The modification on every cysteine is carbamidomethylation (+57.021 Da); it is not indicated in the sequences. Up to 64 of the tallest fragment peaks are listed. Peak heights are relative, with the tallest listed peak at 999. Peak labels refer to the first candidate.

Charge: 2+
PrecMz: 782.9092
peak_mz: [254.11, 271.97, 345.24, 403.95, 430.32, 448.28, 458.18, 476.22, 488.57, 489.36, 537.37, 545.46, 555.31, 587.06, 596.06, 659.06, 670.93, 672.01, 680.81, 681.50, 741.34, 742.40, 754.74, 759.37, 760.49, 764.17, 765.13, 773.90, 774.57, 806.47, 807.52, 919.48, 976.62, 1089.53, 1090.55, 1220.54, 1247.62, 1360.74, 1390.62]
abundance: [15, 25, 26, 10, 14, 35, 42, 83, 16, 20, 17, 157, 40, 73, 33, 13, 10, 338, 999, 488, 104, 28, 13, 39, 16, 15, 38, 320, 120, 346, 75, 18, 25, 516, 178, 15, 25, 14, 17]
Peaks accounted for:
ion	m/z
y3 +GIR	345.24
y4 +K[Oxidation]	489.36
y7 +P[Oxidation]GF	806.47
y9 +GL	976.62
y10 +P[Oxidation]	1089.53
y10++	545.46
y11++ +T	596.06
y12 +G	1247.62
y13++ +P[Oxidation]	680.81
b5	476.22
b8 +P[Oxidation]GL	759.37
b12	1220.54
b14 +GI	1390.62
y11-H2O++	587.06
y13-H2O++	672.01
b5-H2O	458.18
b8-H2O	741.34
a5	448.28
prec-H2O++	773.90
b8 isotope	760.49
y7 isotope	807.52
y10 isotope	1090.55
Match: GFP[Oxidation]GTP[Oxidation]GLP[Oxidation]GFK[Oxidation]GIR (confidence 0.99)
Modified residues: oxidation on P3, oxidation on P6, oxidation on P9 and oxidation on K12
Molecular formula: C71H109N19O21
Monoisotopic mass: 1563.8045 Da
Mass error: -0.4 ppm
Cleavages seen: 9 of 14
Protein match: Collagen alpha-2(I) chain (COL1A2, P08123)
Location: 166-180
Species: Homo sapiens
Order not shown by the fragments: G1-F2, G7-L8, P9-F11, G13-I14

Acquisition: The sample was prepared from Homo sapiens. Integrin-associated adhesion complexes were isolated from HER2-positive BT474 breast cancer cells plated on different extracellular matrix substrates (fibronectin, collagen, latency-associated peptide) and analysed by proteomics. The study relates to adhesion and receptor trafficking in the context of trastuzumab response, with repeated independent experiments each run as several fractions. Conditions of this sample: strain: BT474; material: isolated integrin-associated adhesion complexes. Tandem mass spectra were obtained on LTQ FT. The fragment scans are low resolution (about ±0.5 m/z).